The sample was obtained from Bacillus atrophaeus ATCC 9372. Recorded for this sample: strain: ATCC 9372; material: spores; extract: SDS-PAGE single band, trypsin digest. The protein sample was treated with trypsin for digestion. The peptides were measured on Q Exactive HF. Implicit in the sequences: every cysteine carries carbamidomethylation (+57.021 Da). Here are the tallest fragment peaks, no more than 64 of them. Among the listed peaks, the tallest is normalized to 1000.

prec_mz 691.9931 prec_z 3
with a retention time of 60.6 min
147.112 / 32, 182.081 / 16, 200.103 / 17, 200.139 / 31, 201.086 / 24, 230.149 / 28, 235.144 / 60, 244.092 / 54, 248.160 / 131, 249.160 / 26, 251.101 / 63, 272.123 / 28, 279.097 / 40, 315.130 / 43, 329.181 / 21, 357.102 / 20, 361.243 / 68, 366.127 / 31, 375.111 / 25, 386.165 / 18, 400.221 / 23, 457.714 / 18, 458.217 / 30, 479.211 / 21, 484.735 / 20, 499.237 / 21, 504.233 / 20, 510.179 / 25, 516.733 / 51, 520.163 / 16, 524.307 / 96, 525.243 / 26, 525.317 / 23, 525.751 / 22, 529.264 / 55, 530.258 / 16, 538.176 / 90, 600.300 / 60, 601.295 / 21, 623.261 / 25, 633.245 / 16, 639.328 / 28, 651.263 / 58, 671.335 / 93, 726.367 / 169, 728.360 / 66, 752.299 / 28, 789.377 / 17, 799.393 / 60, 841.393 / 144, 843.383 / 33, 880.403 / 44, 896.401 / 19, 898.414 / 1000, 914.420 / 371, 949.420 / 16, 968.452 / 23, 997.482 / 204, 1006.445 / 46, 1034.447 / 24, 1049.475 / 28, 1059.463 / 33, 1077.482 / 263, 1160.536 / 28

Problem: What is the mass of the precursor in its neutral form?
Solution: Result 2072.957 Da; calc: (m/z − 1.00728) × 3.

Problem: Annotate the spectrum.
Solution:
- 147.112: y1
- 248.160: y2
- 361.243: y3
- 524.307: y4
- 639.328: y5
- 726.367: y6
- 841.393: y7
- 898.414: y8
- 997.482: y9
- 1160.536: y10
- 200.139: b2
- 329.181: b3
- 400.221: b4
- 529.264: b5
- 600.300: b6
- 671.335: b7
- 728.360: b8
- 799.393: b9
- 914.420: b10
- 457.714: b10++
- 1077.482: b11
- 230.149: y2-H2O
- 880.403: y8-H2O
- 896.401: b10-H2O
- 1059.463: b11-H2O
- 200.103: int AAG
- 201.086: int EA
- 244.092: int GAD
- 251.101: int DY-CO
- 272.123: int AEA
- 279.097: int DY
- 315.130: int AGAD
- 366.127: int SDY
- 375.111: int GDSD
- 479.211: int SDYI

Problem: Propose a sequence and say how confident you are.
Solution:
  AKEAEAAGADYVGDSDYITK, 99%

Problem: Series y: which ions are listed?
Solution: y1, y2, y3, y4, y5, y6, y7, y8, y9 and y10.